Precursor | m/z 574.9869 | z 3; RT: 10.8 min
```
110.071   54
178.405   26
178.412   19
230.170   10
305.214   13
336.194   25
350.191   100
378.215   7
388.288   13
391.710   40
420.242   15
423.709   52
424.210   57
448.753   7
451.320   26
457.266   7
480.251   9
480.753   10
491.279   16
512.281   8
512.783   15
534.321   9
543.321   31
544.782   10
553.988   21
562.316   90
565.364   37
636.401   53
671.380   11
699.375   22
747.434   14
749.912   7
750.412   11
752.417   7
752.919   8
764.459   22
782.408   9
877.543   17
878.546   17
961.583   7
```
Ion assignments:
y1 +K(tmtpro)	451.32
y2 +N	565.36
y3 +A	636.40
y4 +Q	764.46
y5 +L	877.54
b1 +(tmtpro)-D	420.24
b2 +A	491.28
b3 +A	562.32
b4 +H	699.38
b4²⁺	350.19
b5²⁺ +M(ox)	423.71
b6²⁺ +L	480.25
y4-NH3	747.43
b5-CH4SO	782.41
a3	534.32
a4	671.38
imm H	110.07
tag ion	305.21
b6²⁺ isotope	480.75
y5 isotope	878.55
Candidate sequences: {"(tmtpro)-DAAHM(ox)LQANK(tmtpro)": 0.99}
Modifications: a TMTpro tag on the N-terminus, oxidation on M5 and a TMTpro tag on K10; Precursor mass error: +0.5 ppm; Intensity explained: 64%; Cleavages seen: 9 of 9; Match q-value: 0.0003; Source protein: Sperm-associated antigen 7 (SPAG7, O75391); Residues: 178-187; Species: Homo sapiens; Order taken from the database: none

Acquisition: In terms of species, the sample is from Homo sapiens. Digestion: trypsin. Fragment spectra were generated by HCD and measured on Orbitrap Fusion Lumos.